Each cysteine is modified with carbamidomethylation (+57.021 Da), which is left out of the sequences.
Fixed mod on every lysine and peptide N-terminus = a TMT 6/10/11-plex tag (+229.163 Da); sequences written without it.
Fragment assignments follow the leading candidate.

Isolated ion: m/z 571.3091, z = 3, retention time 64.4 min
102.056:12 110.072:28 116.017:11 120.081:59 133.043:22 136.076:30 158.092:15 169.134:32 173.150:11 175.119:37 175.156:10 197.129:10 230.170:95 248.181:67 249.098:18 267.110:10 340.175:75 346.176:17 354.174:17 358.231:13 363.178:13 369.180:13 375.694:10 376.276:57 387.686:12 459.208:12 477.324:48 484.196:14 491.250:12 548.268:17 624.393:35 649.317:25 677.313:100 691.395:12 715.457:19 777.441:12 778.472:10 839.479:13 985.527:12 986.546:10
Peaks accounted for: imm E 102.06, imm F 120.08, imm C(cam) 133.04, cleaved tag 230.17, y1 376.28, y2 477.32, b2 491.25, b3 548.27, y3 624.39, a4 649.32, b4 677.31, y6 839.48
Candidates, best first: {"TCGEPVGSAFTK": "99%"}
PTMs: only the fixed ones; Molecular formula: C69[13C]8H124N16[15N]2O23S; Precursor error: +2.2 ppm; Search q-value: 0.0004; Protein match: CN hydrolase domain-containing protein (VNN1, A0ABI7XBF9); Residues: 452-463; Taxon: Felis catus; Precursor neutral mass: 1710.905 Da

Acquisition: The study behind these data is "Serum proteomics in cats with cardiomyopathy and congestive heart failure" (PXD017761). The sample originates from Felis catus. Sample conditions: material: serum. The proteins had been digested by trypsin. Data were collected on Q Exactive.